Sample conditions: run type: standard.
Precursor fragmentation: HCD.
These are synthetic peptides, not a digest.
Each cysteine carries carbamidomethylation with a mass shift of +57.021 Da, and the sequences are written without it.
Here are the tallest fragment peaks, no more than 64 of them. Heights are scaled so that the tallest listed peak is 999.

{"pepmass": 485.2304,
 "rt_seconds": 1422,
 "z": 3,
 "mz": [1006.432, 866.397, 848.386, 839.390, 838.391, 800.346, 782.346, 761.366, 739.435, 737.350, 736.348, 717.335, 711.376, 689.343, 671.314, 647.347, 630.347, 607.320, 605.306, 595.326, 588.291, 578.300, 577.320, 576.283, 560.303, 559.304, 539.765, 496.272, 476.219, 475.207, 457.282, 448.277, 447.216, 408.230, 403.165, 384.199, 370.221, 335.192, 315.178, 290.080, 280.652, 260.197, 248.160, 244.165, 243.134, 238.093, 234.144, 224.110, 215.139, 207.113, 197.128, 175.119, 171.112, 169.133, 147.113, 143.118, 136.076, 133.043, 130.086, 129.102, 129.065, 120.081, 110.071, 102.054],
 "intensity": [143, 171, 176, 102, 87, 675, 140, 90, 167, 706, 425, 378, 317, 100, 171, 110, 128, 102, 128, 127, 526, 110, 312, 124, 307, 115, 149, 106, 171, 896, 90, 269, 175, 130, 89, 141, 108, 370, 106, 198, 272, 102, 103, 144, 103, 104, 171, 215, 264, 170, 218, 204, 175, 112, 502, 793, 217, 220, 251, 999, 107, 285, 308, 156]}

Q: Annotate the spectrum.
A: 102.054 (E immonium), 129.102 (y1-18), 130.086 (y1-17), 133.043 (C(cam) immonium), 147.113 (y1), 234.144 (y2), 280.652 (y5-17^2), 315.178 (b3), 335.192 (y3), 403.165 (int. CLE), 447.216 (a4), 448.277 (y4), 475.207 (b4), 559.304 (y5-18), 577.320 (y5), 588.291 (b5), 689.343 (a6), 717.335 (b6), 737.350 (y6), 848.386 (y7-18), 866.397 (y7)

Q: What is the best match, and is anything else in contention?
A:
1. SRACLECELTSK: 99%

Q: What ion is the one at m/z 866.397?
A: Identity of m/z 866.397: y7 - the last 7 residues (ECELTSK), charge 1+.

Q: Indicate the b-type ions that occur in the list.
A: b3, b4, b5 and b6.

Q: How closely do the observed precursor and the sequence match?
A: The m/z should be 485.2306 in theory, so the error is -0.5 ppm.